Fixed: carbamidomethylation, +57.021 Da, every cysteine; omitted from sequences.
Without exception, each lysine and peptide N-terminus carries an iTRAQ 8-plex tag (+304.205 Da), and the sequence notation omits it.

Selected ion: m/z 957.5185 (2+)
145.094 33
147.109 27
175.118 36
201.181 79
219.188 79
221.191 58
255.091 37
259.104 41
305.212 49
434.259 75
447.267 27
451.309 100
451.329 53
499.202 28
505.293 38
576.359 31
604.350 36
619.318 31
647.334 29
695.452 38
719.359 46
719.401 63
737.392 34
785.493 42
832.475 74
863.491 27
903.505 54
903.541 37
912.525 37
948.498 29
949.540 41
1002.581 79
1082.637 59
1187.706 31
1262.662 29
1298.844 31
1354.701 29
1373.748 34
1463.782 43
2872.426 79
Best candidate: EAVDIAVNAFEK
ID confidence: 0.99
Modified residues: only the fixed ones | Molecular formula: C72[13C]14H140N20[15N]2O26 | Calculated monoisotopic mass: 1913.0720 Da | Precursor mass error: -25.9 ppm | Bonds covered: 8 of 11 | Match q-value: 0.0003 | Order not shown by the fragments: N8-E11
Fragment matches:
cleaved tag	305.212
b(1)	434.259
y(1)	451.309
b(2)	505.293
a(3)	576.359
b(3)	604.350
b(4)	719.401
b(5)	832.475
b(6)	903.505
y(5)	912.525
b(7)	1002.581
b(11)	1463.782

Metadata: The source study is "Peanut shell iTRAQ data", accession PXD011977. Sample species: Arachis hypogaea. Recorded for this sample: run type: fraction series; material: shell; extract: high-pH reversed-phase peptide fraction; itraq channels: mixed treatment conditions. Proteins were subjected to digestion with trypsin. Instrument for these spectra: TripleTOF 5600.